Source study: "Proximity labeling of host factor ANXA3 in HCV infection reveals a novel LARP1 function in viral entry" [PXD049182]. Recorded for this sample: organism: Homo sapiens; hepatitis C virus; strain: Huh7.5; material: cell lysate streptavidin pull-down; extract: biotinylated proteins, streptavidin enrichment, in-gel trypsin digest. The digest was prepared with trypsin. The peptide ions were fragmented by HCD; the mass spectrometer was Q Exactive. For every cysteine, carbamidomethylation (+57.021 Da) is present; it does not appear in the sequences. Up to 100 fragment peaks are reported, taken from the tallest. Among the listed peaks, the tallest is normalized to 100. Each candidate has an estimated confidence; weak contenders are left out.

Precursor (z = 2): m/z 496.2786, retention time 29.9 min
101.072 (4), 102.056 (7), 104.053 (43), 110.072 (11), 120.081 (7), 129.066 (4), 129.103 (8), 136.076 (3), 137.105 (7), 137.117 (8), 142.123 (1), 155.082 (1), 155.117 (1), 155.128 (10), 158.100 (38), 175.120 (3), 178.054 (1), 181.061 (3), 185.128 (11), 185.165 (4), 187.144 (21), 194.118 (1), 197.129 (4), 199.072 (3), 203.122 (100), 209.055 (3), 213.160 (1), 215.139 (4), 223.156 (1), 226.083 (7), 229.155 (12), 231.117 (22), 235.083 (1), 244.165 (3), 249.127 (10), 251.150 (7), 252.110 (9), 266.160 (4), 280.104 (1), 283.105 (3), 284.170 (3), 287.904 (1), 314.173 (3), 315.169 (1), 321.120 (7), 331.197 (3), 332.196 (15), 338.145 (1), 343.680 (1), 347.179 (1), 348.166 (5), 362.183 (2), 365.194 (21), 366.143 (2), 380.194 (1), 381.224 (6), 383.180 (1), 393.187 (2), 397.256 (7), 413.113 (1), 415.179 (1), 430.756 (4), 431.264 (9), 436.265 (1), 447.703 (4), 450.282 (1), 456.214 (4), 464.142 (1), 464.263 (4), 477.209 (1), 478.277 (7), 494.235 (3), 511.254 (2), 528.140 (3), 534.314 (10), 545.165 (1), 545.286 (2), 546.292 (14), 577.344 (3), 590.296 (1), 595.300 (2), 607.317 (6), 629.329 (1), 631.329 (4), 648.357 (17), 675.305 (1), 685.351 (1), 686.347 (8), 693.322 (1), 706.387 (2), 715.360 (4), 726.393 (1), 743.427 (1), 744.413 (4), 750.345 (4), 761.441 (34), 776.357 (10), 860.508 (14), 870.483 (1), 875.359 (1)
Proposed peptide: MVINHLEK(+8) - 99%
Calculated mass: 990.5412 Da; Precursor mass error: +1.5 ppm; Explained intensity: 55%; Cleavages seen: 7 of 7; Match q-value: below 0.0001; Protein: T-complex protein 1 subunit theta (CCT8, P50990); Location: 55-62; Neutral mass: 990.543 Da; Order not shown by the fragments: none
Interpreted peaks: [(102.06, "imm. E"), (104.05, "imm. M"), (110.07, "imm. H"), (137.12, "y1-H2O"), (155.13, "y1"), (185.17, "internal VI-CO"), (203.12, "a2"), (213.16, "internal VI"), (223.16, "internal HL-CO"), (231.12, "b2"), (251.15, "internal HL"), (252.11, "internal NH"), (266.16, "y2-H2O"), (284.17, "y2"), (362.18, "internal HLE-H2O"), (365.19, "internal INH"), (380.19, "internal HLE"), (381.22, "y6++"), (397.26, "y3"), (430.76, "y7++"), (464.26, "internal VINH"), (478.28, "internal INHL"), (494.24, "internal NHLE"), (534.31, "y4"), (595.30, "b5"), (631.33, "y5-NH3"), (648.36, "y5"), (743.43, "y6-H2O"), (744.41, "y6-NH3"), (761.44, "y6"), (860.51, "y7")]